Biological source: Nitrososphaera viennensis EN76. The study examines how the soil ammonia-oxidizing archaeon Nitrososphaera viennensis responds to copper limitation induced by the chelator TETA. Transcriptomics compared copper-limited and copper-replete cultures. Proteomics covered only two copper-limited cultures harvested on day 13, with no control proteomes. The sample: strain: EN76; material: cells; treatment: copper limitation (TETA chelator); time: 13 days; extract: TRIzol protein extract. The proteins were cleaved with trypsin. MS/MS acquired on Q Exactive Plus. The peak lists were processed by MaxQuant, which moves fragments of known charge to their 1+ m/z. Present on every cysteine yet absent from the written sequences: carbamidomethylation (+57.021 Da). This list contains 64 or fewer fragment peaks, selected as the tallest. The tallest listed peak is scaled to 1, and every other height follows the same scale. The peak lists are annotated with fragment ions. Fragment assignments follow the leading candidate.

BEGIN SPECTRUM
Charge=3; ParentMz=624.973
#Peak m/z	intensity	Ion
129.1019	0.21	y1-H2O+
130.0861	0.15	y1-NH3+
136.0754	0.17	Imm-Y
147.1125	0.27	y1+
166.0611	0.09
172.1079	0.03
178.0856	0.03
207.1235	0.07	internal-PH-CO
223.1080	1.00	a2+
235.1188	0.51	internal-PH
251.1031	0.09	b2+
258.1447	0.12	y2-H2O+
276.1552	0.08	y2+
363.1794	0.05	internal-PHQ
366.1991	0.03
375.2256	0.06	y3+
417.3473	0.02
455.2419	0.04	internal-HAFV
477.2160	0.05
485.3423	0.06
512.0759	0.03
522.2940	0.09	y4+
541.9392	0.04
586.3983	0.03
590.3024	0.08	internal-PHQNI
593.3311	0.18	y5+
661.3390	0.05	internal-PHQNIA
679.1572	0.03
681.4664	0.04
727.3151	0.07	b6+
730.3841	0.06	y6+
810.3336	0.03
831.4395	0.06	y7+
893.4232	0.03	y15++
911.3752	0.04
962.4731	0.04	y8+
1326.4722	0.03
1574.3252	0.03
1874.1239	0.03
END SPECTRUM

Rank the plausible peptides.
SYPHQNIAMTHAFVEK
Est. probability: 99%

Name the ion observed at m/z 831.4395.
The peak at m/z 831.4395 is y7+: the last 7 residues (THAFVEK), charge 1+.

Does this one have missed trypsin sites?
Missed sites: 0.

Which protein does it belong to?
Protein SirB1 N-terminal domain-containing protein (NVIE_002410, A0A060HMN0), residues 209 to 224.

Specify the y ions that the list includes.
y1, y2, y3, y4, y5, y6, y7, y8 and y15.